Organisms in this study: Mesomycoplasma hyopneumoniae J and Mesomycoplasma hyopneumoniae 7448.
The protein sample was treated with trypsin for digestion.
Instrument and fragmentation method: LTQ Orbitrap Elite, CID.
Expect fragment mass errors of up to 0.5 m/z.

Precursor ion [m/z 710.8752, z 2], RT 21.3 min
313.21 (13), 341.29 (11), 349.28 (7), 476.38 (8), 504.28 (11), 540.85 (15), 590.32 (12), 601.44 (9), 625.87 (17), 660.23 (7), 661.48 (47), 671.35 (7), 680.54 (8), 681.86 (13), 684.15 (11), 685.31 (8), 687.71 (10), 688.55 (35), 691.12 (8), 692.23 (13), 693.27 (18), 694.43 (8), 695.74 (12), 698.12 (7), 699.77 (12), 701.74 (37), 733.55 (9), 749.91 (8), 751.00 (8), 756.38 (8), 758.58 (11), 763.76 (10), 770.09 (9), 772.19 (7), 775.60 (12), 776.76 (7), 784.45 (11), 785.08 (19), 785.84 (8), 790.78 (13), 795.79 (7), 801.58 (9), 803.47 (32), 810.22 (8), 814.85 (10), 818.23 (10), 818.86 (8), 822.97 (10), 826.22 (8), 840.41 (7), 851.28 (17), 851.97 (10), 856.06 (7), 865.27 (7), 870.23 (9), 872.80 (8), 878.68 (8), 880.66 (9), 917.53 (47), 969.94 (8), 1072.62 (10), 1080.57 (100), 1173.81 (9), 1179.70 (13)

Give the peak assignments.
y3 +TTK (349.28), y6 +PEL (688.55), y7 +D (803.47), y8 +N (917.53), y9 +Y (1080.57), y9++ (540.85), y10 +V (1179.70), y11++ +A (625.87), b4 (341.29), b5 +Y (504.28), b7 +ND (733.55), b10 +PEL (1072.62), y6-NH3 (671.35), b6-NH3 (601.44), a4 (313.21), a5 (476.38), parent-H2O++ (701.74)

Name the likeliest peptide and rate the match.
GIAVYNDPELTTK (0.99)

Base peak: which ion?
The ion at m/z 1080.57 is y9, corresponding to the last 9 residues (YNDPELTTK), charge 1+.

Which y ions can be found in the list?
y3, y6, y7, y8, y9, y10 and y11.